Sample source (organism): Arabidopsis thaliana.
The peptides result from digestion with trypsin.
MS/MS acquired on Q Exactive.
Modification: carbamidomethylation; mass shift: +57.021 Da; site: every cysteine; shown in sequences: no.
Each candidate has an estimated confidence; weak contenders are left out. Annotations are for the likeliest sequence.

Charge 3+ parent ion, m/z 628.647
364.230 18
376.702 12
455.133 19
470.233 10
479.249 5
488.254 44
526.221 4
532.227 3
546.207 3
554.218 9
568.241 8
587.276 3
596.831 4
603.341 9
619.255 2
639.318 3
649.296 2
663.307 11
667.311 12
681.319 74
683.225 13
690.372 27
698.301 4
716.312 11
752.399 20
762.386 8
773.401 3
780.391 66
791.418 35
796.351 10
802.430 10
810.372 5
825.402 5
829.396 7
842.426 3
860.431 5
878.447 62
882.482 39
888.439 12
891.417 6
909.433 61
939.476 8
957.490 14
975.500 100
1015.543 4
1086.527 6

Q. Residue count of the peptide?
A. A total of 17 residues.

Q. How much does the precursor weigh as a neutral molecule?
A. Subtract 1.00728 from the m/z and multiply the result by 3: 1882.919 Da.

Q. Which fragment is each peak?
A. y9 at 975.500, b6 at 681.319, b7 at 780.391, y8 at 878.447, b8 at 909.433, y9++ at 488.254, y7 at 791.418, y6 at 690.372, a7 at 752.399, b3 at 364.230, y9-H2O at 957.490, b6-H2O at 663.307, y5 at 603.341, b7-H2O at 762.386, b8-H2O at 891.417, y10-H2O at 1086.527, y8-H2O at 860.431, y9-H2O++ at 479.249, y7-H2O at 773.401

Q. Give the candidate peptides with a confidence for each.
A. ILHSDDVEPSTSDVELK
Match probability: 99%

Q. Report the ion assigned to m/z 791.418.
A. The signal at m/z 791.418 is annotated y7: the last 7 residues (TSDVELK), charge 1+.

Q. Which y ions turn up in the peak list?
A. y5, y6, y7, y8 and y9.